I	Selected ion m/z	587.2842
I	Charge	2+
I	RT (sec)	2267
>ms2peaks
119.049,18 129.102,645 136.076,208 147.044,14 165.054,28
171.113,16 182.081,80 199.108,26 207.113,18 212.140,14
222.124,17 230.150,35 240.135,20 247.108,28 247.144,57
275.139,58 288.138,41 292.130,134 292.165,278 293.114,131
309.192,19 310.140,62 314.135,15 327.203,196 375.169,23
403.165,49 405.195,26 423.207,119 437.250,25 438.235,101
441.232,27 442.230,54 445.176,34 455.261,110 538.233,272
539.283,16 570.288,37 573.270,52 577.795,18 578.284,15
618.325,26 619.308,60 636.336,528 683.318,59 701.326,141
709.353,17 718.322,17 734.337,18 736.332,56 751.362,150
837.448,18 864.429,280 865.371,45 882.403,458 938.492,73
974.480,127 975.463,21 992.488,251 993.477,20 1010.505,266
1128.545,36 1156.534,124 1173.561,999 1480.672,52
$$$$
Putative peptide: YKMDPTKQY [0.99]
Elemental formula: C53H80N12O16S; Calculated mass: 1172.5536 Da; Precursor error: +0.2 ppm; Share of listed intensity explained: 77%; Source protein: Unconventional myosin-Id (MYO1D, O94832); Position in protein: 885-893
Peak labels: y1 = 182.08, y2 = 310.14, y3 = 438.24, y4 = 539.28, y5 = 636.34, y6 = 751.36, y7 = 882.40, y8 = 1010.51, b2 = 292.17, b3 = 423.21, b4 = 538.23, b6 = 736.33, b7 = 864.43, b8 = 992.49, y2-H2O = 292.13, y2-NH3 = 293.11, y5-H2O = 618.33, y5-NH3 = 619.31, y6-NH3 = 734.34, y7-NH3 = 865.37, y8-NH3 = 993.48, b2-NH3 = 275.14, b3-H2O = 405.20, b6-H2O = 718.32, b8-H2O = 974.48, b8-NH3 = 975.46, precursor-H2O²⁺ = 578.28, precursor = 1173.56, int. PT-CO = 171.11, int. PT = 199.11, int. TK-H2O = 212.14, int. TK = 230.15, int. PTK-H2O = 309.19, int. DPT = 314.14, int. PTK = 327.20, int. KMD = 375.17, int. DPTK = 442.23, int. MDPT = 445.18, int. PTKQ = 455.26, Y immonium = 136.08

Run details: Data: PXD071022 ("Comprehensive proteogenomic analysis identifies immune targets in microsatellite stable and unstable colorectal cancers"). The sample originates from Homo sapiens. Sample conditions: material: primary tumor tissue (colon); clinical group: colorectal adenocarcinoma; extract: HLA class I peptides (W6/32 immunoprecipitation). No protease was added before measurement. Run on Orbitrap Ascend.